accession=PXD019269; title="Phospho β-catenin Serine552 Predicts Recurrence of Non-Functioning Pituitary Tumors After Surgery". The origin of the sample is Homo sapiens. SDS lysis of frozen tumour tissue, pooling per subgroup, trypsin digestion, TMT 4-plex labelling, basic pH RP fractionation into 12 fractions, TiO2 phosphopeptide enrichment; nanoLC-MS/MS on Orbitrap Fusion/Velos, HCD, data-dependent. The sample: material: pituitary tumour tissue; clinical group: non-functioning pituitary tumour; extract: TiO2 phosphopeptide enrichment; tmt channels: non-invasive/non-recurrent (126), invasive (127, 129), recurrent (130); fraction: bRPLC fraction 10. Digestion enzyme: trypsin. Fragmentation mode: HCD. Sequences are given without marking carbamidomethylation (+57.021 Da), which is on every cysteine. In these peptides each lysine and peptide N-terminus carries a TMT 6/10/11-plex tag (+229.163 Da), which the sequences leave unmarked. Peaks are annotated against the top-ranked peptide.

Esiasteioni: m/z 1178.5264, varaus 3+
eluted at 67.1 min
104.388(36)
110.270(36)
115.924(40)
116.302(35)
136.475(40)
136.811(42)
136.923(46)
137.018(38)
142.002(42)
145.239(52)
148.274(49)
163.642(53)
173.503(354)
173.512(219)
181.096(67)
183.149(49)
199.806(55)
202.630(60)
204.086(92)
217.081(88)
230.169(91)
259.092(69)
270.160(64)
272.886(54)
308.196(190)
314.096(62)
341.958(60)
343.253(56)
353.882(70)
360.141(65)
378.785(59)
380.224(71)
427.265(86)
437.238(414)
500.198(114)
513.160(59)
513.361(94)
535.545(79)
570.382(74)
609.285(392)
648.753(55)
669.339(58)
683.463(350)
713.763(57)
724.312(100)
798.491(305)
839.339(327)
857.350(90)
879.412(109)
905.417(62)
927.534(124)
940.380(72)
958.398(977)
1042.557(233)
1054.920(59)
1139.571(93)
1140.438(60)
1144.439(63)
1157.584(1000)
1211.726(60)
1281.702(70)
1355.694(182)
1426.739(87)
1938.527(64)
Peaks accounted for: {"y2-H2O+": 217.081, "intact tag": 230.169, "internal-EE": 259.092, "internal-PPL": 308.196, "b1+": 343.253, "internal-TEE": 360.141, "internal-PPLE": 437.238, "internal-PTADD": 500.198, "b3+": 513.361, "b4+": 570.382, "internal-PPLEGD": 609.285, "b5+": 683.463, "b6+": 798.491, "b7+": 927.534, "y9-H2O+": 940.380, "y9+": 958.398, "b8+": 1042.557, "b9-H2O+": 1139.571, "b9+": 1157.584, "b11+": 1355.694, "b12+": 1426.739}
Peptide candidates:
1. LGLGIDEDDPTADDTSAAVTEEMPPLEGDDDT | probable, 90%
Modified residues: only the fixed ones | Molecular formula: C143[13C]4H230N33[15N]O64S | Monoisotopic mass: 3532.5613 Da | Share of listed intensity explained: 61% | Bonds covered: 11 of 31 | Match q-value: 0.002 | Source protein: Heat shock protein HSP 90-alpha (HSP90AA1, P07900) | Residues: 694-725 | Neutral mass: 3532.557 Da | Residues the ladder does not order: G2-L3, P10-T11, D13-M23, P24-T32